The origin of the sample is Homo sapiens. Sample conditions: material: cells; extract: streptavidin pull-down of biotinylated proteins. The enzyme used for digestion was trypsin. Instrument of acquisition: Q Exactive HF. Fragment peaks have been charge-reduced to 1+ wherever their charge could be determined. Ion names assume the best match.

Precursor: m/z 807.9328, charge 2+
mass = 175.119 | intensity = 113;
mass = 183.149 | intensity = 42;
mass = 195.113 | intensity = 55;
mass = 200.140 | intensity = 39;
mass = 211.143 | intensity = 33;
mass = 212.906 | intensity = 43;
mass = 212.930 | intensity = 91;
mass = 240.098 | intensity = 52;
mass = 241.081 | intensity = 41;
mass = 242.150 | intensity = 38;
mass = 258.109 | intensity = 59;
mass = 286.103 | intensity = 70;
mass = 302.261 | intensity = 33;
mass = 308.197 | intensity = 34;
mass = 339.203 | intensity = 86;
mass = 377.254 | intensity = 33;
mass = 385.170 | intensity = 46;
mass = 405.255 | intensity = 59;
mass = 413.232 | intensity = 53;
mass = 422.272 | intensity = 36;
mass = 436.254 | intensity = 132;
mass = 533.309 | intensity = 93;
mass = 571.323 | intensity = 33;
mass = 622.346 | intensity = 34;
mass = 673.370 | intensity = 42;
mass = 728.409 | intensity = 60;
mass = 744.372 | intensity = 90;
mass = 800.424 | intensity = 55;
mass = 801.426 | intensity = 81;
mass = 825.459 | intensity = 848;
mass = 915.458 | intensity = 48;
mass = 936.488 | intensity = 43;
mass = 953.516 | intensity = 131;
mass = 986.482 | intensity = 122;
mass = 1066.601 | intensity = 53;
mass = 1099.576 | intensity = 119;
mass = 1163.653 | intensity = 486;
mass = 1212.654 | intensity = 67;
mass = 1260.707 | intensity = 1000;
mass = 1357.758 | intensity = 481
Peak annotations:
175.119: y(1)
183.149: PL-CO internal
195.113: PP internal
211.143: PL internal
240.098: b(2)-H2O
241.081: b(2)-NH3
242.150: LQ internal
258.109: b(2)
308.197: PPL internal
339.203: PLQ internal
413.232: y(7)++
436.254: PPLQ internal
533.309: PPPLQ internal
622.346: y(11)-NH3++
728.409: y(6)
825.459: y(7)
936.488: y(8)-NH3
953.516: y(8)
1066.601: y(9)
1163.653: y(10)
1260.707: y(11)
1357.758: y(12)
Interpretation: EQPPPLQPPQQSIR
Certainty: 0.99
Also possible: none found
PTMs: none | Calculated monoisotopic mass: 1613.8526 Da | Share of listed intensity explained: 78% | Backbone bonds with an ion: 8 of 13 | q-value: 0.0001 | Protein match: Mitotic deacetylase-associated SANT domain protein (MIDEAS, Q6PJG2) | Organism: Homo sapiens